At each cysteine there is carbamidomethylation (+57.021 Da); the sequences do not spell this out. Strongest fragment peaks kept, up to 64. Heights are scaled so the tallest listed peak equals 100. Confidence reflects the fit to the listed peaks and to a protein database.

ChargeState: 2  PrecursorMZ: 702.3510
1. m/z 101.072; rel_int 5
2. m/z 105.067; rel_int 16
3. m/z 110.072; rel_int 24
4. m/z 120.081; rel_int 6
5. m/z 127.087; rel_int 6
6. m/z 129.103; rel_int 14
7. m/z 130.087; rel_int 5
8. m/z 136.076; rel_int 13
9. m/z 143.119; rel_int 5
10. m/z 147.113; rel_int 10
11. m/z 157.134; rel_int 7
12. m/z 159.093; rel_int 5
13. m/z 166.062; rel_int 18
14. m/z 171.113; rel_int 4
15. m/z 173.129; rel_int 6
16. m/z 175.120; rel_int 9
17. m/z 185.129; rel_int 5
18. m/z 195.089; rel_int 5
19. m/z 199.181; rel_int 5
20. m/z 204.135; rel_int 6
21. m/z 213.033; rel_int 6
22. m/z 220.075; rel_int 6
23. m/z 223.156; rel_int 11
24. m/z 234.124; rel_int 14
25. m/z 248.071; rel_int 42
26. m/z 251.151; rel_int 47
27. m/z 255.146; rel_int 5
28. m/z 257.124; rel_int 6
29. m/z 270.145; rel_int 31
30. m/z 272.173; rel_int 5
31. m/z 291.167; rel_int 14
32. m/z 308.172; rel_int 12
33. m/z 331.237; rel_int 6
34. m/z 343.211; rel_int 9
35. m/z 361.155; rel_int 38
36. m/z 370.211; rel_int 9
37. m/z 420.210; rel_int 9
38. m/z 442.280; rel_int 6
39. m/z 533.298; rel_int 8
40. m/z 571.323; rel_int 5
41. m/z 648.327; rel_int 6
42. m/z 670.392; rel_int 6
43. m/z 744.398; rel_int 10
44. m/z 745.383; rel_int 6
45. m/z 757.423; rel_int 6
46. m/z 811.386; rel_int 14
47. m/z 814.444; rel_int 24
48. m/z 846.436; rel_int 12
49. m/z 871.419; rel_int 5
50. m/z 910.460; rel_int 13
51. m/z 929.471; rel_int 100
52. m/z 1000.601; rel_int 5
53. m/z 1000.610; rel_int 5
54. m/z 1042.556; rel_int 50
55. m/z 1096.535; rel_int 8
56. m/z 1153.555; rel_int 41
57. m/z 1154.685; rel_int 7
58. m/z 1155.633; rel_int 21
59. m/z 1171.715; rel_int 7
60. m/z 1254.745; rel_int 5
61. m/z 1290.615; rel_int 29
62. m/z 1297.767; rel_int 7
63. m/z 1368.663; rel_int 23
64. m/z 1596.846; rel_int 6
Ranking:
1. LHGWVYDIESGK - 0.99
Modifications: none | Formula: C65H94N16O19 | Calculated monoisotopic mass: 1402.6881 Da | Precursor mass error: -0.5 ppm | Intensity explained: 34% | Cleavages seen: 11 of 11 | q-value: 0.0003 | Order taken from the database: none
Peak annotations:
147.11 y1
204.14 y2
291.17 y3
420.21 y4
533.30 y5
648.33 y6
811.39 y7
910.46 y8
1096.54 y9
1153.56 y10
1290.62 y11
251.15 b2
308.17 b3
871.42 b7
129.10 y1-H2O
130.09 y1-NH3
223.16 a2
110.07 imm H
136.08 imm Y
159.09 imm W

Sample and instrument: Sample: Enterobacter cloacae. Sample conditions: strain: ATCC 23355; material: cell lysate; extract: streptavidin enrichment of click-labelled proteins. Protein cleavage by trypsin. Instrument for these spectra: Q Exactive Plus. Note that fragments of known charge are reported as if singly charged.